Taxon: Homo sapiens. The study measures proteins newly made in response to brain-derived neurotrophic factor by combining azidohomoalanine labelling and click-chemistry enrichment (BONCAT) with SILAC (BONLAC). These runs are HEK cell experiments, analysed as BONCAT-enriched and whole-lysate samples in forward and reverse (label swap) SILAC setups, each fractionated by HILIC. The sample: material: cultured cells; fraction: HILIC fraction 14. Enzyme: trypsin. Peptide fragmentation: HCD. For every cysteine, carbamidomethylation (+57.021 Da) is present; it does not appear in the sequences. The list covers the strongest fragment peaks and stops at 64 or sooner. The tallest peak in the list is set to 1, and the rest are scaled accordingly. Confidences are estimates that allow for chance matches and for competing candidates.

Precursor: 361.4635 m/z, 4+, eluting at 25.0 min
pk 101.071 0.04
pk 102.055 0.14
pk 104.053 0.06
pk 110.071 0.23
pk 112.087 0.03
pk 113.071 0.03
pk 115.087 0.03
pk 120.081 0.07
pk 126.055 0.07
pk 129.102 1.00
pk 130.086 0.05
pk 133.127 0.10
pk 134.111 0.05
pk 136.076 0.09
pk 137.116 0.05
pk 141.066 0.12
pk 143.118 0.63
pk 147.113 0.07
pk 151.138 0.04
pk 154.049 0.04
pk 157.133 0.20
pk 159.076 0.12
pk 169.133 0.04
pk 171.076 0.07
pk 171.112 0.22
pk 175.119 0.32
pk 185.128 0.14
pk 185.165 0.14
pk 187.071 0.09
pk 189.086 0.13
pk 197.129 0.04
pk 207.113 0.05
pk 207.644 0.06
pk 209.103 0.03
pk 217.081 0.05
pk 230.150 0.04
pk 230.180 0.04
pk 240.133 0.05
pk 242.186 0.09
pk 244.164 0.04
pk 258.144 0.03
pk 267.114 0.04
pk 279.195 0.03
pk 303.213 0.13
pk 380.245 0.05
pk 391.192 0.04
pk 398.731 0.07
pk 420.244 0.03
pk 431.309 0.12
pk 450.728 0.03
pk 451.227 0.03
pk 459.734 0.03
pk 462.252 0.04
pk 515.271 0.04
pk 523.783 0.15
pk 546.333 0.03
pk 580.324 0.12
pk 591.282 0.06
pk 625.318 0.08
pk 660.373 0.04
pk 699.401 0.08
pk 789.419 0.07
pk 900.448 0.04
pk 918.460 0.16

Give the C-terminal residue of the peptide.
Arginine (R).

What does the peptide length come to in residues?
12 residues in total.

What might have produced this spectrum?
LAVLKEENDKKR, 99%

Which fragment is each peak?
175.119 is y1+ +R | 303.213 is y2+ +K | 431.309 is y3+ +K | 546.333 is y4+ +D | 660.373 is y5+ +N | 789.419 is y6+ +E | 918.460 is y7+ +E | 459.734 is y7++ | 523.783 is y8++ +K | 580.324 is y9++ +L | 420.244 is y10+++ +V | 185.128 is b2+ +LA | 207.644 is y3-NH3++ | 900.448 is y7-H2O+ | 450.728 is y7-H2O++ | 515.271 is y8-NH3++ | 157.133 is a2+ | 102.055 is imm E | 112.087 is imm R-NH3 | 451.227 is y7-H2O++ M+1

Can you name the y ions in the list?
y1, y2, y3, y4, y5, y6, y7, y8, y9 and y10.